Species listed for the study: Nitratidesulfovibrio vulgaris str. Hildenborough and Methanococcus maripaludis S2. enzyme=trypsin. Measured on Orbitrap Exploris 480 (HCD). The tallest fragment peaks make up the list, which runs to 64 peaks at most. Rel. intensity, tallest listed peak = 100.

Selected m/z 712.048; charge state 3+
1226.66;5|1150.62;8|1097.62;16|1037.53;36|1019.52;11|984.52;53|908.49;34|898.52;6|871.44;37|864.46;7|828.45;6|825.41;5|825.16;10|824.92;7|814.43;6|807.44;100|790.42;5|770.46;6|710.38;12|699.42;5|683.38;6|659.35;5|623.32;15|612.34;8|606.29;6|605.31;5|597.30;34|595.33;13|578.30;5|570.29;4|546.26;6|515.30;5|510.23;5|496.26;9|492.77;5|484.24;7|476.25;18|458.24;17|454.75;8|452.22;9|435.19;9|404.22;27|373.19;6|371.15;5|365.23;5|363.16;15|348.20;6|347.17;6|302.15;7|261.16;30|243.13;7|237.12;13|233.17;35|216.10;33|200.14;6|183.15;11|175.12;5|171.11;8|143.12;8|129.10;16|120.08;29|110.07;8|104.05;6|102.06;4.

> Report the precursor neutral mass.
It is 2133.122 Da, since (m/z − 1.00728) × 3 gives that value.

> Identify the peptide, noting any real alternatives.
GLMAKPSGEIIETPITSSFR [high, 99%]

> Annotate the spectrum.
102.06,imm E
104.05,imm M
120.08,imm F
143.12,a2
171.11,b2
175.12,y1
200.14,internal AK
243.13,internal EI
302.15,b3
373.19,b4
404.22,y7(2+)
454.75,y8(2+)
484.24,internal PSGEI
492.77,b10(2+)
496.26,y4
597.30,y5
710.38,y6
790.42,y7-NH3
807.44,y7
871.44,b9
908.49,y8
984.52,b10
1019.52,y9-H2O
1037.53,y9
1150.62,y10
1226.66,b12

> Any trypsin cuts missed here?
No missed sites.

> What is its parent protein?
DNA-directed RNA polymerase subunit beta' (rpoC, Q727C6, Nitratidesulfovibrio vulgaris), residues 740 to 759.

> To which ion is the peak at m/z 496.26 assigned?
The ion y4 gives the peak at m/z 496.26; it corresponds to the last 4 residues (SSFR), charge 1+.